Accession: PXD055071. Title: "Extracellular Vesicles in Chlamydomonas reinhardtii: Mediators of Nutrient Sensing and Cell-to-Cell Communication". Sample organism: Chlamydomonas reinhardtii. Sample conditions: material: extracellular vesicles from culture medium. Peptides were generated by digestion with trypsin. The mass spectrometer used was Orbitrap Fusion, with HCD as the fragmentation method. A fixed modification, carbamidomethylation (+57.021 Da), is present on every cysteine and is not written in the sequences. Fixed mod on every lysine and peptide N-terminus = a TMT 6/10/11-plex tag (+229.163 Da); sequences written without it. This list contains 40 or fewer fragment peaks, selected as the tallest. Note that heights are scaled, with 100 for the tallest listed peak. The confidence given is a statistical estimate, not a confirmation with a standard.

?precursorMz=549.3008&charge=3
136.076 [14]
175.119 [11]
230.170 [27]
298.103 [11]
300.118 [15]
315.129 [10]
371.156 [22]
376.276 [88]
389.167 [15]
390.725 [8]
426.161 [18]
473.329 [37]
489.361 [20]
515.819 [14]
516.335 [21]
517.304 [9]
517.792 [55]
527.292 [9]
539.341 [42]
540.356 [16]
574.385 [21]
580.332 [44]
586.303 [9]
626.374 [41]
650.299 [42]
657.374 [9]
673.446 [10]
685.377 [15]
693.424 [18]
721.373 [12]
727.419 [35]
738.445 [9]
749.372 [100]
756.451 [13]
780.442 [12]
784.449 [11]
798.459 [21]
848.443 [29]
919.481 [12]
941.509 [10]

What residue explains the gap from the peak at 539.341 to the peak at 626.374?
Measured gap 87.033 versus residue mass 87.032: a match to serine (S).

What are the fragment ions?
376.276 y1 +K
539.341 y2 +Y
626.374 y3 +S
727.419 y4 +T
798.459 y5 +A
650.299 b4
749.372 b5 +V
848.443 b6 +V
919.481 b7 +A
780.442 y5-H2O
390.725 y5-H2O++
586.303 b4-CH4SO
685.377 b5-CH4SO
721.373 a5
136.076 imm. Y
230.170 intact tag

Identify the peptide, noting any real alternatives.
M(ox)SEGVVATSYK
ID confidence: very high
Other possibilities: none close

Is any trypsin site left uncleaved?
No missed sites.

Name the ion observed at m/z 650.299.
What appears at m/z 650.299 is b4, namely the first 4 residues (MSEG), charge 1+.